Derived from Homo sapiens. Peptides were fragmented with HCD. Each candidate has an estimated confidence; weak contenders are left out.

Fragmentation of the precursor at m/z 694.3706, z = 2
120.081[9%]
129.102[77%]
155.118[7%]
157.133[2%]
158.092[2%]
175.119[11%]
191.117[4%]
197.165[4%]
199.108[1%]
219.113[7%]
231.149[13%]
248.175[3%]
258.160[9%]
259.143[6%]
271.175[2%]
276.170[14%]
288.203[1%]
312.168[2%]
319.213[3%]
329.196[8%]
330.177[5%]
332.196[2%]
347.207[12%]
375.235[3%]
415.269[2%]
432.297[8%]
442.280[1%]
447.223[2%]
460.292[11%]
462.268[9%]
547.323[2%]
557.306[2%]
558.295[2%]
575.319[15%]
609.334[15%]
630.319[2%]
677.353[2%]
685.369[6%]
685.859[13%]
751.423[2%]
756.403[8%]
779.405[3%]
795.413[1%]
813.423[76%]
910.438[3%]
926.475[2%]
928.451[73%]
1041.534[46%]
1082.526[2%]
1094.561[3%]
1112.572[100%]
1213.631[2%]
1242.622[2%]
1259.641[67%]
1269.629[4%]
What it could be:
1) KFALDGFFSSIR 99%
Calculated monoisotopic mass: 1386.7296 Da | Mass error: -2.1 ppm | Explained intensity: 83% | Bonds covered: 11 of 11 | From protein: 11-beta-hydroxysteroid dehydrogenase 1 (HSD11B1, P28845) | Taxon: Homo sapiens | Measured neutral mass: 1386.727 Da | Order not shown by the fragments: none
Assigned peaks: immonium F at 120.081, y1-17 at 158.092, y1 at 175.119, FA-28 internal at 191.117, FA internal at 219.113, a2 at 248.175, b2-18 at 258.160, b2-17 at 259.143, y2-17 at 271.175, b2 at 276.170, y2 at 288.203, a3 at 319.213, b3-18 at 329.196, b3-17 at 330.177, FAL internal at 332.196, b3 at 347.207, y3 at 375.235, a4 at 432.297, b4-18 at 442.280, FALD internal at 447.223, b4 at 460.292, y4 at 462.268, a5 at 547.323, b5-18 at 557.306, b5-17 at 558.295, b5 at 575.319, y5 at 609.334, y11^2+ at 630.319, precursor-18^2+ at 685.369, precursor-17^2+ at 685.859, y6 at 756.403, b7 at 779.405, y7-18 at 795.413, y7 at 813.423, y8-18 at 910.438, b8 at 926.475, y8 at 928.451, y9 at 1041.534, b10-18 at 1082.526, y10-18 at 1094.561, y10 at 1112.572, b11 at 1213.631, y11-17 at 1242.622, y11 at 1259.641